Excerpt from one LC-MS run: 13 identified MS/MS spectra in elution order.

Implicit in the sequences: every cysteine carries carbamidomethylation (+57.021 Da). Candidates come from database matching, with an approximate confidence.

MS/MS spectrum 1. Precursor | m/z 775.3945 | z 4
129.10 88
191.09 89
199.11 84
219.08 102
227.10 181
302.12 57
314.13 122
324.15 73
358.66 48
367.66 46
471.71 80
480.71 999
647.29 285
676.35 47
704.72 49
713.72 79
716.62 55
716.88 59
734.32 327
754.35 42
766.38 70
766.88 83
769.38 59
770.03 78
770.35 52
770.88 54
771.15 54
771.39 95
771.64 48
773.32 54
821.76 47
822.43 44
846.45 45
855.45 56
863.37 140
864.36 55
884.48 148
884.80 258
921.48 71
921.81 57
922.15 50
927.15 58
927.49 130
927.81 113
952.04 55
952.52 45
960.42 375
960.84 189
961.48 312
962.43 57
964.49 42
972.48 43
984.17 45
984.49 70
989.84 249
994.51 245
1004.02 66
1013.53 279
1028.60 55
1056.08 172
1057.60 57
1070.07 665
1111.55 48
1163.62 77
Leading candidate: MSTQSTHPLKPEAPRLPPGIPESPSCQR (highly likely)
Chemical formula: C132H216N40O42S2
Bonds covered: 12 of 27
Identified fragments: {"a2": 191.09, "int PE-28": 199.11, "b2": 219.08, "int PE": 227.10, "b3-18": 302.12, "int PES": 314.13, "y5^2": 324.15, "y6-18^2": 358.66, "y6^2": 367.66, "y8-18^2": 471.71, "y8^2": 480.71, "y5": 647.29, "b20^3": 713.72, "y6": 734.32, "b7": 773.32, "y22^3": 821.76, "b15-18^2": 822.43, "y23^3": 855.45, "y7": 863.37, "y25^3": 927.15, "b17-18^2": 927.49, "y8": 960.42, "y26^3": 960.84, "y27^3": 989.84, "y18^2": 994.51, "b19^2": 1013.53, "b20^2": 1070.07, "b10": 1111.55, "y21^2": 1163.62}

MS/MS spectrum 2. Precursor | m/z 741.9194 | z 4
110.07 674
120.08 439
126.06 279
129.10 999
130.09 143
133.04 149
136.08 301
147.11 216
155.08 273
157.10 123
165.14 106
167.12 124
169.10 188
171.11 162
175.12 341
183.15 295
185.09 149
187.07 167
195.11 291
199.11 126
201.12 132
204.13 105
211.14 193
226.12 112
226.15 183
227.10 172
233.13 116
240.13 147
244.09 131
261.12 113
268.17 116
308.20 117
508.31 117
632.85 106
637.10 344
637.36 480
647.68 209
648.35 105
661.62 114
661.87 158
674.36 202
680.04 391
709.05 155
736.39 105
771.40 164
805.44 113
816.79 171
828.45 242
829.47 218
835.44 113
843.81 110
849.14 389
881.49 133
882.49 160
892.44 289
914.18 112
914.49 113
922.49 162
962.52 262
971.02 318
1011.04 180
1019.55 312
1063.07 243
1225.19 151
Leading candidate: KPPPPPLLSPPSFSSGSSRPLQRPRGPK (highly likely)
Chemical formula: C134H218N40O36
Bonds covered: 10 of 27
Identified fragments: {"Imm-F": 120.08, "y1-18": 129.10, "y1-17": 130.09, "y1": 147.11, "b2": 226.15, "int PPL": 308.20, "int PPLLS": 508.31, "y18^3": 647.68, "y19^3": 680.04, "y20^3": 709.05, "y15^2": 805.44, "y23^3": 816.79, "b17-18^2": 828.45, "y24^3": 849.14, "y25^3": 881.49, "y17^2": 922.49, "y18-17^2": 962.52, "y18^2": 971.02, "y19-17^2": 1011.04, "y19^2": 1019.55, "y20^2": 1063.07}

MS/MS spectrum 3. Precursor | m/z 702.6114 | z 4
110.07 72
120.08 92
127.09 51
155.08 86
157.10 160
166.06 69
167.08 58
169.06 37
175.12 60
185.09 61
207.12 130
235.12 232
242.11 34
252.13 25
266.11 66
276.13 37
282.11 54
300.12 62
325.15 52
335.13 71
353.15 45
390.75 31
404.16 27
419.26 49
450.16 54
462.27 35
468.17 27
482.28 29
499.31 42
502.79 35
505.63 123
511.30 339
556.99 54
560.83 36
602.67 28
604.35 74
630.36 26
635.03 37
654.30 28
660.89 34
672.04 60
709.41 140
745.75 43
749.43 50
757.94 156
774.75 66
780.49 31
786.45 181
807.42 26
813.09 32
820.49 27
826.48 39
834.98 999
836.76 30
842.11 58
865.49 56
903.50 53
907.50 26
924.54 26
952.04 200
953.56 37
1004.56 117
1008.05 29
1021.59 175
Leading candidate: EGPSDSGFQPHPGPPLSVPSGPLAPRAR (almost certain)
Chemical formula: C124H191N37O38
Bonds covered: 19 of 27
Identified fragments: {"Imm-H": 110.07, "Imm-F": 120.08, "int GP-28": 127.09, "int GP": 155.08, "int PS-28": 157.10, "int PS-18": 167.08, "b2-18": 169.06, "y1": 175.12, "int PS": 185.09, "int PH-28": 207.12, "int PH": 235.12, "int GPS": 242.11, "int PGP": 252.13, "b3-18": 266.11, "int FQ": 276.13, "int PSD-18": 282.11, "int PSD": 300.12, "b4-18": 353.15, "y7^2": 390.75, "y8^2": 419.26, "int PGPPL": 462.27, "b5-18": 468.17, "y4-17": 482.28, "y4": 499.31, "y10-17^2": 502.79, "y15^3": 505.63, "y10^2": 511.30, "y17^3": 556.99, "y11^2": 560.83, "y18^3": 602.67, "y12^2": 604.35, "y19^3": 635.03, "y13^2": 660.89, "y14^2": 709.41, "y22^3": 745.75, "y15-17^2": 749.43, "y15^2": 757.94, "y23^3": 774.75, "y7": 780.49, "y16^2": 786.45, "y24^3": 813.09, "y8-17": 820.49, "y17-17^2": 826.48, "y17^2": 834.98, "y25^3": 842.11, "y18^2": 903.50, "y9-17": 907.50, "y9": 924.54, "y19^2": 952.04, "y10-17": 1004.56, "y10": 1021.59}

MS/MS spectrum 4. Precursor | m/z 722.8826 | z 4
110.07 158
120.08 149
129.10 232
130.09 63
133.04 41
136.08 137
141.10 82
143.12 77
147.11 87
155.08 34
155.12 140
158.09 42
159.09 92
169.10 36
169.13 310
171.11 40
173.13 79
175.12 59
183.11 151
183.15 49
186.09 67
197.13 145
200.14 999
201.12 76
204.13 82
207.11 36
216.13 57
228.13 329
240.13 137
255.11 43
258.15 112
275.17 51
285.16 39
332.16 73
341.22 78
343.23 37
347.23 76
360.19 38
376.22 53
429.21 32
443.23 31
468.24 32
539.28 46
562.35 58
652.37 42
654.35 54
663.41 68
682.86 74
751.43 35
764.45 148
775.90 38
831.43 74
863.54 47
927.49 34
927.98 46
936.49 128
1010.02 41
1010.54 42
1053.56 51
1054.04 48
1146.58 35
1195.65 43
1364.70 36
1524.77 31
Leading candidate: NILSGLNASFPLHNNTGSSTVTTSKSIK (highly likely)
Chemical formula: C124H206N36O43
Bonds covered: 13 of 27
Identified fragments: {"Imm-H": 110.07, "Imm-F": 120.08, "y1-18": 129.10, "y1-17": 130.09, "int GL-28": 143.12, "y1": 147.11, "int NA-28": 158.09, "int GL": 171.11, "int LS-28": 173.13, "int LS-18": 183.11, "int NA": 186.09, "a2": 200.14, "int LS": 201.12, "int SK": 216.13, "b2": 228.13, "int LSG-18": 240.13, "int LSG": 258.15, "int GLN": 285.16, "int SFP": 332.16, "b3": 341.22, "y3": 347.23, "b5-17": 468.24, "y5": 562.35, "y6": 663.41, "y7": 764.45, "y16^2": 831.43, "y18-18^2": 927.49, "y18-17^2": 927.98, "y18^2": 936.49, "y19^2": 1010.02, "y20^2": 1053.56, "b21-18^2": 1054.04, "y12": 1195.65, "y15": 1524.77}

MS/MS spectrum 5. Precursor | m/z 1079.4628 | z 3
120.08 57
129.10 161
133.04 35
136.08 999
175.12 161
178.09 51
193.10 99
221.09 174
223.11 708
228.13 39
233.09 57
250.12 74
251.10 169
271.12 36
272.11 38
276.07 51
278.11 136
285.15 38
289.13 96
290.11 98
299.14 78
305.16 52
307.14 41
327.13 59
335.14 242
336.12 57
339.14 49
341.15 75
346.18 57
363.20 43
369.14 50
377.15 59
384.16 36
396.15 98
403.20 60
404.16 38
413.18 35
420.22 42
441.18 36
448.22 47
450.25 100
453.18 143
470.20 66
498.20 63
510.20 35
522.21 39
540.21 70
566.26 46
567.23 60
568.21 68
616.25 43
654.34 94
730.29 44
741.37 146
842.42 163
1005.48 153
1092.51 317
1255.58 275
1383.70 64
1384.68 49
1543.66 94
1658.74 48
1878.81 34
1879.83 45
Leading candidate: SYYGNYYGGLGYGYDCKYSYTSGFGAFR (highly likely)
Chemical formula: C151H194N34O45S
Bonds covered: 11 of 27
Identified fragments: {"Imm-F": 120.08, "Imm-C(cam)": 133.04, "Imm-Y": 136.08, "y1": 175.12, "int YG-28": 193.10, "int YG": 221.09, "a2": 223.11, "int GGL": 228.13, "b2-18": 233.09, "int NY-28": 250.12, "b2": 251.10, "int DC": 276.07, "int NY": 278.11, "int GGLG": 285.15, "int CK": 289.13, "int YY-28": 299.14, "y2-17": 305.16, "int YY": 327.13, "int YGN": 335.14, "int GYD": 336.12, "int YYG": 384.16, "b3-18": 396.15, "int DCK": 404.16, "int NYY": 441.18, "y4": 450.25, "b4-18": 453.18, "b5-17": 568.21, "y6": 654.34, "y7": 741.37, "y8": 842.42, "y9": 1005.48, "y10": 1092.51, "y11": 1255.58, "y14": 1658.74, "y16": 1878.81, "y16+i": 1879.83}

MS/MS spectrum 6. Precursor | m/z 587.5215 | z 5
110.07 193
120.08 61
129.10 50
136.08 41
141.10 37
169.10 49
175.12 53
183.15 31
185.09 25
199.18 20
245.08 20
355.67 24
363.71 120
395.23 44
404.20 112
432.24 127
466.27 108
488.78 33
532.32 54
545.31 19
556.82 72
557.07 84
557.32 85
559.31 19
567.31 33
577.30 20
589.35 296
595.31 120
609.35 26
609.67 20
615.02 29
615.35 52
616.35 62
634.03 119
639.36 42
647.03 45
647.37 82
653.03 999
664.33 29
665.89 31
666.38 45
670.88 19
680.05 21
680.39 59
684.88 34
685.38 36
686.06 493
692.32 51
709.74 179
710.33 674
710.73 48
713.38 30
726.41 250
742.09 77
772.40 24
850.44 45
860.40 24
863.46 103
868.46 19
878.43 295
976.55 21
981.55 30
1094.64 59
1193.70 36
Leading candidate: PPSLAEDPAVGGPRAQLTSLLHHGPFLR (almost certain)
Chemical formula: C132H209N39O37
Bonds covered: 18 of 27
Identified fragments: {"Imm-H": 110.07, "Imm-F": 120.08, "int PA-28": 141.10, "int PA": 169.10, "y1": 175.12, "int PS": 185.09, "int ED": 245.08, "y6^2": 363.71, "b4": 395.23, "y7^2": 432.24, "b5": 466.27, "y8^2": 488.78, "y4": 532.32, "y9^2": 545.31, "b6-18": 577.30, "y5": 589.35, "b6": 595.31, "y16^3": 615.02, "y16^3+i": 615.35, "y17^3": 634.03, "y11^2": 639.36, "y18^3": 653.03, "b14-17^2": 664.33, "y19^3": 686.06, "b7-18": 692.32, "y20^3": 709.74, "y6": 726.41, "y21^3": 742.09, "b16^2": 772.40, "y7": 863.46, "b9": 878.43, "y8": 976.55}

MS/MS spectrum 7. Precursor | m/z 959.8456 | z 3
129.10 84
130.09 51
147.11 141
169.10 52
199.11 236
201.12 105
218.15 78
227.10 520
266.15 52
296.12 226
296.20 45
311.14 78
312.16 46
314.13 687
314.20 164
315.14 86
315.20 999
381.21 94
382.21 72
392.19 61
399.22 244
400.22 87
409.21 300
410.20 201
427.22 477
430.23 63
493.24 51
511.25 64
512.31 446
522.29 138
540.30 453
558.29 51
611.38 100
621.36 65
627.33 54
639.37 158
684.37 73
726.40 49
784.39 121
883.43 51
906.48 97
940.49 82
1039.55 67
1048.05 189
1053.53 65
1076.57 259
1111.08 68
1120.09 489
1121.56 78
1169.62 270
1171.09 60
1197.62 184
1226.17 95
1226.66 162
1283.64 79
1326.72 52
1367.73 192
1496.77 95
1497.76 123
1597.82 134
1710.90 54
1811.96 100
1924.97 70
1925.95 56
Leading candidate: PESLLVSGPSVTLTEGLGTVRPEQDPAK (almost certain)
Chemical formula: C125H209N33O44
Bonds covered: 21 of 27
Identified fragments: {"y1-18": 129.10, "y1-17": 130.09, "y1": 147.11, "int PA": 169.10, "a2": 199.11, "y2-17": 201.12, "y2": 218.15, "b2": 227.10, "b3-18": 296.12, "b3": 314.13, "y3": 315.20, "a4": 399.22, "b4-18": 409.21, "b4": 427.22, "y4": 430.23, "a5": 512.31, "b5-18": 522.29, "b5": 540.30, "y5": 558.29, "a6": 611.38, "b6-18": 621.36, "b6": 639.37, "y13^2": 684.37, "b7": 726.40, "y7": 784.39, "y17^2": 906.48, "y8": 940.49, "y9": 1039.55, "y20^2": 1048.05, "y21^2": 1076.57, "y22-18^2": 1111.08, "y22^2": 1120.09, "y23^2": 1169.62, "y11": 1197.62, "y24^2": 1226.17, "y13": 1367.73, "y14": 1496.77, "y15": 1597.82, "y16": 1710.90, "y17": 1811.96}

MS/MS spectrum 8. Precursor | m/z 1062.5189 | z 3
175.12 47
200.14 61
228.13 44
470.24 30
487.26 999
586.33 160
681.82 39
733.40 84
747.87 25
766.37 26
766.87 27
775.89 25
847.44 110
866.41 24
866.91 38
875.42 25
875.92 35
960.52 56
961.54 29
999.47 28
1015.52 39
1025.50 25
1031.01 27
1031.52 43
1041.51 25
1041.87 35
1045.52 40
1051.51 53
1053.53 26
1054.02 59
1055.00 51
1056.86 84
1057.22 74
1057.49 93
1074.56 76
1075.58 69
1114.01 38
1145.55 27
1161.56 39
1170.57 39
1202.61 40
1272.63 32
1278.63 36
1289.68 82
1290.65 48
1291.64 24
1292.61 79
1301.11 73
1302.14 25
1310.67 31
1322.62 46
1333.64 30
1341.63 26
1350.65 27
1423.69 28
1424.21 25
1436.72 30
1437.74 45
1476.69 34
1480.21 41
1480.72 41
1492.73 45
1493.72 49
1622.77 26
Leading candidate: QVLSQRSSEFCGLGAEFSQNLNFVPSQR (almost certain)
Chemical formula: C137H213N41O45S
Bonds covered: 14 of 27
Identified fragments: {"y1": 175.12, "a2": 200.14, "b2": 228.13, "y4-17": 470.24, "y4": 487.26, "y5": 586.33, "b12-17^2": 681.82, "y6": 733.40, "b14-18^2": 766.37, "b14-17^2": 766.87, "y7": 847.44, "b16-18^2": 866.41, "b16-17^2": 866.91, "b16^2": 875.42, "b16^2+i": 875.92, "y8": 960.52, "b9": 1015.52, "precursor-17^3": 1056.86, "y9": 1074.56, "b10-17": 1145.55, "b21-17^2": 1161.56, "y10": 1202.61, "y11-17": 1272.63, "y11": 1289.68, "b11": 1322.62, "b24-17^2": 1341.63, "y12": 1436.72, "b13": 1492.73, "b13+i": 1493.72}

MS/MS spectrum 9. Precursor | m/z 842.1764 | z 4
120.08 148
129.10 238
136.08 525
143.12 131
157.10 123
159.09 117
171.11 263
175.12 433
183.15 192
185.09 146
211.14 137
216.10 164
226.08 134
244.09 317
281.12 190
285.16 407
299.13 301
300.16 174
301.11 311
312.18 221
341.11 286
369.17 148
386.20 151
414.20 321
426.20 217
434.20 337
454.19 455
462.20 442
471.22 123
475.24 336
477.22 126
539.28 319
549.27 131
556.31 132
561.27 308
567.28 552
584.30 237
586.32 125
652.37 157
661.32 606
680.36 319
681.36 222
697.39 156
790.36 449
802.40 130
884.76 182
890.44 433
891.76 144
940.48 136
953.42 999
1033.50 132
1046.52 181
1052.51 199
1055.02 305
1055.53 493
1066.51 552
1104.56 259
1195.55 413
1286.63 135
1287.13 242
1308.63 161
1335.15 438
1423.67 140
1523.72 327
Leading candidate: LGNEGLIPSNYVTENKITNLEIYEWYHR (almost certain)
Chemical formula: C153H229N39O47
Bonds covered: 19 of 27
Identified fragments: {"Imm-Y": 136.08, "a2": 143.12, "int PS-28": 157.10, "Imm-W": 159.09, "b2": 171.11, "y1": 175.12, "int IP-28": 183.15, "int PS": 185.09, "int IP": 211.14, "int TN": 216.10, "int NE-18": 226.08, "int NE": 244.09, "int PSN-18": 281.12, "b3": 285.16, "int PSN": 299.13, "int EGL": 300.16, "int GNE": 301.11, "y2": 312.18, "a4": 386.20, "b4": 414.20, "b5-17": 454.19, "int PSNY": 462.20, "b5": 471.22, "y3": 475.24, "y6^2": 477.22, "a6": 556.31, "int PSNYV": 561.27, "b6-17": 567.28, "b6": 584.30, "y4": 661.32, "b7-17": 680.36, "b7": 697.39, "y5": 790.36, "y21^3": 890.44, "y6": 953.42, "y16^2": 1055.02, "y16^2+i": 1055.53, "y7": 1066.51, "y17^2": 1104.56, "y8": 1195.55, "y20^2": 1286.63, "y20^2+i": 1287.13, "y9": 1308.63, "y21^2": 1335.15, "y11": 1523.72}

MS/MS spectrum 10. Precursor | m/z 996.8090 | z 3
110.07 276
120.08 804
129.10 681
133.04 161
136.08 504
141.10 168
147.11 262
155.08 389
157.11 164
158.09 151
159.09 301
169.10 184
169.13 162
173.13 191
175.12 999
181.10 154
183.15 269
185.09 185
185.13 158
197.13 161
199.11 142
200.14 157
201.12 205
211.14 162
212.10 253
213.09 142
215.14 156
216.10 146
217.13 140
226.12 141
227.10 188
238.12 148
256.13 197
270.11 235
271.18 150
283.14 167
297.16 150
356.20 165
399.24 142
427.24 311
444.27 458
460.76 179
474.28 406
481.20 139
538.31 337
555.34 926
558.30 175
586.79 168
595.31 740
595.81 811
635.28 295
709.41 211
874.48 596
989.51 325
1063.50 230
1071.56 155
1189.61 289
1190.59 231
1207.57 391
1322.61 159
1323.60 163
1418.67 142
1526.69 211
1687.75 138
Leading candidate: RAQAKPGPGGPGDICGFDSMDSALEWLR (highly likely)
Chemical formula: C128H198N38O41S2
Bonds covered: 13 of 27
Identified fragments: {"Imm-F": 120.08, "Imm-C(cam)": 133.04, "int PG": 155.08, "y1-18": 157.11, "y1-17": 158.09, "Imm-W": 159.09, "y1": 175.12, "int AL": 185.13, "int AK": 200.14, "int GPG": 212.10, "int PGD": 270.11, "y2-17": 271.18, "b3": 356.20, "a4": 399.24, "b4": 427.24, "b10^2": 460.76, "y3": 474.28, "int PGGPGD": 481.20, "b5-17": 538.31, "b5": 555.34, "b13-17^2": 586.79, "b13^2": 595.31, "b13^2+i": 595.81, "b7": 709.41, "y7": 874.48, "y8": 989.51, "b13": 1189.61, "y10": 1207.57, "y11": 1322.61, "y11+i": 1323.60, "y13": 1526.69}

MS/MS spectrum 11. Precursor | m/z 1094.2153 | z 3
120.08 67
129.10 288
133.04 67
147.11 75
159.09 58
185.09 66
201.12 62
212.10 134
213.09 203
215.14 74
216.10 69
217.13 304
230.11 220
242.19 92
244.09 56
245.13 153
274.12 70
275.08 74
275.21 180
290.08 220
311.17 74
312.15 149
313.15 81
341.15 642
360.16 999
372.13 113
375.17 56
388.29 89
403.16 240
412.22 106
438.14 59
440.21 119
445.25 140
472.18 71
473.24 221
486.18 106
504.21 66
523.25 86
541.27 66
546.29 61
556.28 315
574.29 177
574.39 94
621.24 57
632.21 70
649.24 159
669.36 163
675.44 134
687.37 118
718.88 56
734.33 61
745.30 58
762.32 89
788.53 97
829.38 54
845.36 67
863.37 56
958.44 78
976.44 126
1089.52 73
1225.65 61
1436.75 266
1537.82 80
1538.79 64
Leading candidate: PFDLTLCELSQPDQVTPNCNYLTSVIKK (almost certain)
Chemical formula: C144H230N36O47S2
Bonds covered: 16 of 27
Identified fragments: {"Imm-F": 120.08, "y1-18": 129.10, "Imm-C(cam)": 133.04, "y1": 147.11, "int PD-28": 185.09, "int LS": 201.12, "int PN": 212.10, "int PD": 213.09, "int LT": 215.14, "int SQ": 216.10, "a2": 217.13, "int IK": 242.19, "int DQ": 244.09, "b2": 245.13, "int LC": 274.12, "int NC": 275.08, "y2": 275.21, "int CE": 290.08, "int SQP": 313.15, "int QPD": 341.15, "b3": 360.16, "int PNC": 372.13, "int TLC": 375.17, "y3": 388.29, "int LCE": 403.16, "int VTPN": 412.22, "int CNY": 438.14, "int PDQV": 440.21, "a4": 445.25, "b4": 473.24, "int PNCN": 486.18, "int TLCE": 504.21, "a5": 546.29, "b5-18": 556.28, "b5": 574.29, "y5": 574.39, "int PNCNY": 649.24, "b6-18": 669.36, "y6": 675.44, "b6": 687.37, "y12^2": 718.88, "y7": 788.53, "b7-18": 829.38, "b8-18": 958.44, "b8": 976.44, "b9": 1089.52, "y10": 1225.65, "y12": 1436.75, "y13": 1537.82}

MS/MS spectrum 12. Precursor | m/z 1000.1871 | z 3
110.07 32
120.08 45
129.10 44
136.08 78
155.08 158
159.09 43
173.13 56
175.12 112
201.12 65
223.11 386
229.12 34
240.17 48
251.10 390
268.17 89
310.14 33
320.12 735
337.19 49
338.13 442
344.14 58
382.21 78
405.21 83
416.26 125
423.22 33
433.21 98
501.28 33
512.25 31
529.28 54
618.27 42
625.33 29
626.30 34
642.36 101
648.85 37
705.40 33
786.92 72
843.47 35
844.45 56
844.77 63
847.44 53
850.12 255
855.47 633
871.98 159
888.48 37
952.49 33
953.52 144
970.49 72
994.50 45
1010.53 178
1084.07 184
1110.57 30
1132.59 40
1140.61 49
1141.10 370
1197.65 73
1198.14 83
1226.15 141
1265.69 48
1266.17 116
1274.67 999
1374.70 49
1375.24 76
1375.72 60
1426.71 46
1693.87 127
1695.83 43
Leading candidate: SYSLPGINFNYGLYIRGLDGGVPEAIGR (almost certain)
Chemical formula: C137H208N36O40
Bonds covered: 20 of 27
Identified fragments: {"Imm-F": 120.08, "Imm-Y": 136.08, "int PG": 155.08, "int SL-28": 173.13, "y1": 175.12, "int SL": 201.12, "a2": 223.11, "int LD": 229.12, "b2": 251.10, "int LPG": 268.17, "a3": 310.14, "b3-18": 320.12, "b3": 338.13, "int PGIN": 382.21, "y4": 416.26, "b4-18": 433.21, "int PGINF": 529.28, "y6-17": 625.33, "y6": 642.36, "y13^2": 648.85, "y14^2": 705.40, "y15^2": 786.92, "y16^2": 843.47, "y9": 855.47, "y17^2": 871.98, "y10-18": 952.49, "y18^2": 953.52, "y10": 970.49, "precursor-17^3": 994.50, "y19^2": 1010.53, "y20^2": 1084.07, "y21-17^2": 1132.59, "y12": 1140.61, "y21^2": 1141.10, "y22^2": 1197.65, "y23^2": 1226.15, "y24-18^2": 1265.69, "y24-17^2": 1266.17, "y24^2": 1274.67, "b26-17^2": 1375.72, "b13": 1426.71}

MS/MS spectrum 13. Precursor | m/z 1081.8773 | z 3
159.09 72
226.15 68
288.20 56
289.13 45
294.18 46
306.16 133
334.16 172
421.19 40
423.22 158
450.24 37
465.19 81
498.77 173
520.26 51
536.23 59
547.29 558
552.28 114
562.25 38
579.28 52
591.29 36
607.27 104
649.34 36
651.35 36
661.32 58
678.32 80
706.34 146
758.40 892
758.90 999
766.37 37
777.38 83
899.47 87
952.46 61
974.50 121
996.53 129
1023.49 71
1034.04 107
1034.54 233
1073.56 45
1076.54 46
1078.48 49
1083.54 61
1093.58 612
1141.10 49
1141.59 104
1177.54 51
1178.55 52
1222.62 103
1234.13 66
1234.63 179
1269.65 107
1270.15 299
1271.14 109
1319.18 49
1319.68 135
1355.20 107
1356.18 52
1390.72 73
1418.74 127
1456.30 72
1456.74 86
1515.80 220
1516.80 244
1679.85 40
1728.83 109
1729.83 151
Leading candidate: WFMAAVAWDVPKYYPPVEPPPAAWGEIR (almost certain)
Chemical formula: C159H219N35O37S
Bonds covered: 15 of 27
Identified fragments: {"Imm-W": 159.09, "int PK": 226.15, "y2": 288.20, "int PPV": 294.18, "a2": 306.16, "b2": 334.16, "int FMAA": 421.19, "int PPVE": 423.22, "y8^2": 450.24, "b3": 465.19, "y9^2": 498.77, "b4": 536.23, "y10^2": 547.29, "int PKYY": 552.28, "a5": 579.28, "b5": 607.27, "b6": 706.34, "y14^2": 758.40, "y14^2+i": 758.90, "b7": 777.38, "y8": 899.47, "y9": 996.53, "y18^2": 1034.04, "y18^2+i": 1034.54, "b9": 1078.48, "y10": 1093.58, "b10": 1177.54, "b10+i": 1178.55, "y11": 1222.62, "y21^2": 1234.13, "y21^2+i": 1234.63, "y22^2": 1269.65, "y22^2+i": 1270.15, "y23^2": 1319.18, "y23^2+i": 1319.68, "y13": 1418.74, "y14": 1515.80, "y14+i": 1516.80, "b14": 1728.83, "b14+i": 1729.83}

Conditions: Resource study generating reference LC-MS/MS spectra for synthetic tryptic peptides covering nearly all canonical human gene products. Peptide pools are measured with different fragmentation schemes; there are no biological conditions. Sample conditions: run type: standard. The fragmentation method was HCD. Origin: chemical peptide synthesis.